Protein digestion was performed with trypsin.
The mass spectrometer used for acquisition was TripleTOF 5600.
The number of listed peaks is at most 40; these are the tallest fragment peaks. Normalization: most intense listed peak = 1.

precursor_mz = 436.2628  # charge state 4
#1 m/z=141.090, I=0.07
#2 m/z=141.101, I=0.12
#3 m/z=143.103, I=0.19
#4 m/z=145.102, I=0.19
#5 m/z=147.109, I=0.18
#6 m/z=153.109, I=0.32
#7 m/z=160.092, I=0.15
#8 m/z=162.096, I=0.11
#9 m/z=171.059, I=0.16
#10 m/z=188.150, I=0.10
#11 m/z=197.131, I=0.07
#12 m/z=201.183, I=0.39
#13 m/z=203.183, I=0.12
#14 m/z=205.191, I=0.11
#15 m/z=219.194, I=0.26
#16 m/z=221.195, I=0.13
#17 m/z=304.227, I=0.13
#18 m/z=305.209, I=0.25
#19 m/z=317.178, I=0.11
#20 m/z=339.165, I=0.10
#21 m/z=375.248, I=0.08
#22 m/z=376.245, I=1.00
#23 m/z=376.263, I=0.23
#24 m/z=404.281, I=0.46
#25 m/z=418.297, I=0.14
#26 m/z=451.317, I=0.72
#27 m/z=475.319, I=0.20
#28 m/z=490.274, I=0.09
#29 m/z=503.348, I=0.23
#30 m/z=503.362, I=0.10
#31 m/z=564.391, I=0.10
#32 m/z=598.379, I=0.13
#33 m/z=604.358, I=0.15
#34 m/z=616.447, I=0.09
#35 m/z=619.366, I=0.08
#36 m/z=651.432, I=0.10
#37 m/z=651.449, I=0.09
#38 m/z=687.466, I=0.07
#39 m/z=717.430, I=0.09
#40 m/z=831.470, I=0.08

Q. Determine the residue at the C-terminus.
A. K, that is, lysine.

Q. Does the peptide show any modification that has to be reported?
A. Yes, this peptide has an iTRAQ 8-plex tag on the N-terminus, oxidation on M6 and an iTRAQ 8-plex tag on K10.

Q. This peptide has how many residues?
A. Residue count: 10.

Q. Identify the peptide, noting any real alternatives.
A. (itraq8)-AVELNM(ox)ISLK(itraq8)
Assignment confidence: confident, 99%
Next best: none close

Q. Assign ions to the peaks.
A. 451.317 (y1 +K(itraq8)) | 564.391 (y2 +L) | 651.432 (y3 +S) | 376.245 (b1 +(itraq8)-A) | 475.319 (b2 +V) | 604.358 (b3 +E) | 305.209 (tag ion)